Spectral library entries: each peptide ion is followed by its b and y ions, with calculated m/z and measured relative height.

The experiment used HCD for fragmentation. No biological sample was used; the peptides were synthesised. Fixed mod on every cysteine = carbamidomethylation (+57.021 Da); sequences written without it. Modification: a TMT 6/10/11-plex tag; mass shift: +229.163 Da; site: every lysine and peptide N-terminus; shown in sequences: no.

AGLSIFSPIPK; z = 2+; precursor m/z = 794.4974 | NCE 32
-----
301.21   7 "b1"
358.23   6 "b2"
376.28   3 "y1"
471.31   14 "b3"
473.33   100 "y2"
558.34   18 "b4"
559.34   3 "y8^2"
586.41   2 "y3"
671.43   21 "b5"
683.47   24 "y4"
770.50   16 "y5"
818.50   20 "b6"
905.53   29 "b7"
917.57   17 "y6"
1002.58   2 "b8"
1030.65   5 "y7"
1115.67   32 "b9"
1117.68   9 "y8"
1230.77   2 "y9"
1287.79   4 "y10"
-----

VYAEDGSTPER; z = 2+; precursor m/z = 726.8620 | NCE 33
-----
175.12   38 "y1"
329.24   49 "b1"
401.21   12 "y3"
492.30   19 "b2"
502.26   2 "y4"
563.34   11 "b3"
646.32   100 "y6"
692.38   14 "b4"
761.34   13 "y7"
807.41   63 "b5"
864.43   6 "b6"
890.39   7 "y8"
951.46   11 "b7"
961.42   12 "y9"
1052.51   16 "b8"
1124.49   30 "y10"
1278.61   7 "b10"
-----

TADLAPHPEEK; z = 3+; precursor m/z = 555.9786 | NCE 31
-----
366.21   34 "y4^2"
376.28   6 "y1"
434.74   4 "y5^2"
468.26   28 "b7^2"
483.27   16 "y6^2"
505.32   12 "y2"
517.28   22 "b3"
518.78   2 "y7^2"
575.33   15 "y8^2"
581.31   3 "b9^2"
630.37   16 "b4"
634.36   11 "y3"
645.83   1 "b10^2"
701.40   74 "b5"
731.41   100 "y4"
798.46   6 "b6"
868.47   4 "y5"
935.51   12 "b7"
965.53   3 "y6"
-----

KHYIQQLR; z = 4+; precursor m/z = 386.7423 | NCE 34
-----
175.12   18 "y1"
242.17   5 "b2^3"
288.20   7 "y2"
294.22   9 "b1^2"
296.52   2 "b3^3"
362.75   100 "b2^2"
376.90   2 "b5^3"
416.26   12 "y3"
444.28   49 "b3^2"
500.82   9 "b4^2"
544.32   26 "y4"
564.85   2 "b5^2"
587.43   3 "b1"
657.40   4 "y5"
-----

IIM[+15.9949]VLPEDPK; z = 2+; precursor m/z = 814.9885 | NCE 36
-----
343.25   16 "b1"
376.28   4 "y1"
456.34   13 "b2"
473.33   100 "y2"
588.36   3 "y3"
603.37   8 "b3"
702.44   8 "b4"
814.45   24 "y5"
815.53   17 "b5"
927.53   5 "y6"
1026.60   2 "y7"
1156.65   10 "b8"
-----

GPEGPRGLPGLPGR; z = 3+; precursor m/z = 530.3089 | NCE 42
-----
165.10   2 "y3^2"
175.12   88 "y1"
232.14   6 "y2"
287.19   33 "b1"
298.68   20 "y6^2"
329.19   63 "y3"
384.24   5 "b2"
412.23   18 "b6^2"
440.75   11 "b7^2"
442.28   9 "y4"
461.78   1 "y9^2"
497.29   18 "b8^2"
499.30   30 "y5"
510.31   7 "y10^2"
513.29   56 "b3"
538.82   64 "y11^2"
545.81   5 "b9^2"
570.31   46 "b4"
574.32   62 "b10^2"
596.35   100 "y6"
603.34   2 "y12^2"
630.87   16 "b11^2"
651.87   6 "y13^2"
667.36   2 "b5"
679.39   2 "b12^2"
707.90   11 "b13^2"
709.44   7 "y7"
766.46   22 "y8"
1076.63   6 "y11"
1147.64   3 "b10"
1260.73   1 "b11"
-----

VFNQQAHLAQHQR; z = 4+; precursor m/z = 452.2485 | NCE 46
-----
175.12   26 "y1"
220.62   4 "y3^2"
303.18   20 "y2"
329.24   100 "b1"
376.71   1 "y6^2"
440.24   17 "y3"
445.24   2 "y7^2"
476.31   38 "b2"
568.30   9 "y4"
590.35   17 "b3"
639.33   35 "y5"
718.41   4 "b4"
752.42   25 "y6"
846.47   3 "b5"
889.48   4 "y7"
917.50   2 "b6"
960.51   1 "y8"
-----

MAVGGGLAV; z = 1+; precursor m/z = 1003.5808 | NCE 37
-----
189.12   1 "y2"
361.21   64 "b1"
432.25   100 "b2"
531.32   35 "b3"
588.34   19 "b4"
645.36   17 "b5"
702.38   39 "b6"
815.46   20 "b7"
886.50   7 "b8"
-----

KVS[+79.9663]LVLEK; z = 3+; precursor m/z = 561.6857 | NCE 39
-----
294.22   60 "b1^2"
309.70   3 "y3^2"
343.75   47 "b2^2"
376.28   78 "y1"
427.25   4 "b3^2"
505.32   81 "y2"
533.33   21 "b5^2"
587.43   13 "b1"
589.87   3 "b6^2"
618.40   100 "y3"
654.39   2 "b7^2"
686.50   6 "b2"
717.47   32 "y4"
830.55   15 "y5"
-----

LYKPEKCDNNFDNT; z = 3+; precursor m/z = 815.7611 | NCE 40
-----
120.07   9 "y1"
234.11   6 "y2"
343.25   100 "b1"
432.29   43 "b3^2"
506.32   58 "b2"
545.34   26 "b5^2"
723.97   7 "b6^2"
861.50   34 "b8^2"
863.58   48 "b3"
918.52   16 "b9^2"
975.54   21 "b10^2"
1089.67   9 "b5"
1582.70   6 "y11"
-----

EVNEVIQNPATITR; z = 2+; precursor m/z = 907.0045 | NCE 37
-----
175.12   39 "y1"
276.17   12 "y2"
359.21   100 "b1"
389.25   8 "y3"
458.28   35 "b2"
490.30   8 "y4"
561.34   3 "y5"
572.32   33 "b3"
658.39   39 "y6"
701.37   87 "b4"
772.43   32 "y7"
800.44   78 "b5"
900.49   23 "y8"
913.52   42 "b6"
1013.57   34 "y9"
1041.58   24 "b7"
1112.64   24 "y10"
1155.62   21 "b8"
1241.68   12 "y11"
1252.67   1 "b9"
1323.71   2 "b10"
1355.73   28 "y12"
1454.80   22 "y13"
1638.89   6 "b13"
-----

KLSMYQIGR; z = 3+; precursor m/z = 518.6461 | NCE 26
-----
175.12   51 "y1"
294.22   42 "b1^2"
350.76   32 "b2^2"
394.28   44 "b3^2"
459.80   40 "b4^2"
541.33   51 "b5^2"
605.36   100 "b6^2"
636.35   20 "y5"
661.90   52 "b7^2"
690.41   64 "b8^2"
767.39   13 "y6"
854.42   27 "y7"
967.50   13 "y8"
-----

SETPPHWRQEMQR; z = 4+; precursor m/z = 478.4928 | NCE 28
-----
175.12   18 "y1"
303.18   2 "y2"
317.20   5 "b1"
390.86   5 "y8^3"
423.21   6 "y9^3"
424.21   3 "y6^2"
434.22   5 "y3"
446.24   39 "b2"
455.56   13 "y10^3"
517.25   27 "y7^2"
547.29   57 "b3"
563.26   1 "y4"
585.78   38 "y8^2"
610.82   2 "b8^2"
634.31   100 "y9^2"
682.84   21 "y10^2"
691.32   5 "y5"
-----

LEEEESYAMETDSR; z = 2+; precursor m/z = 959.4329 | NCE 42
-----
175.12   20 "y1"
262.15   100 "y2"
343.25   19 "b1"
377.18   2 "y3"
472.30   20 "b2"
478.23   7 "y4"
601.34   11 "b3"
607.27   2 "y5"
730.38   15 "b4"
809.35   4 "y7"
859.42   15 "b5"
946.46   14 "b6"
972.41   2 "y8"
1059.44   4 "y9"
1109.52   6 "b7"
1180.56   5 "b8"
1317.53   2 "y11"
-----